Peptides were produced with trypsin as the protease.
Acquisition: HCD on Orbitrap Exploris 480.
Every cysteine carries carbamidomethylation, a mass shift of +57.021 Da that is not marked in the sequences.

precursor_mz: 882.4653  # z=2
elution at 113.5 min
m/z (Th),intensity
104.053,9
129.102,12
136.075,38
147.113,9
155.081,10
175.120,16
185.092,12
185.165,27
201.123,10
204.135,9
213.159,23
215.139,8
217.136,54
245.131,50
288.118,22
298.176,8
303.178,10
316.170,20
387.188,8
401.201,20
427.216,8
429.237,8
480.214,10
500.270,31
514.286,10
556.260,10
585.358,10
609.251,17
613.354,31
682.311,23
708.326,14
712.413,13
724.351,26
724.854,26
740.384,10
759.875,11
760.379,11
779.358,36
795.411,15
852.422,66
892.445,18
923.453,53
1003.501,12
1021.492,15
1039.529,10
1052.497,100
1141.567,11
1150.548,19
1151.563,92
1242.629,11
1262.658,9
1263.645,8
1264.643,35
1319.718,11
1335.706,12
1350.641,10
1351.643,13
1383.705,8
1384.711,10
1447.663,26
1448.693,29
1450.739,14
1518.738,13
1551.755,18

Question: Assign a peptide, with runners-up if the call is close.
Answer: LVTDALVEAGLSYEGAR [99%]

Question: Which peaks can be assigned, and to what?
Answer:
imm Y	136.075
y1	175.120
a2	185.165
int(VT)	201.123
b2	213.159
int(TDA)	288.118
y3	303.178
int(VTDA)	387.188
int(TDAL)	401.201
b4	429.237
b5	500.270
a6	585.358
b6	613.354
y6	682.311
b7	712.413
y7	795.411
y8	852.422
y9	923.453
y10	1052.497
y11	1151.563
y12	1264.643
y13	1335.706
y14	1450.739
y15	1551.755

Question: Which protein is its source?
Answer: Glycine--tRNA ligase beta subunit (glyS, Q1MKQ6, Rhizobium johnstonii), residues 28 to 44 (other genes whose proteins hold it: 1).

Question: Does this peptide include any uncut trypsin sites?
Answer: No.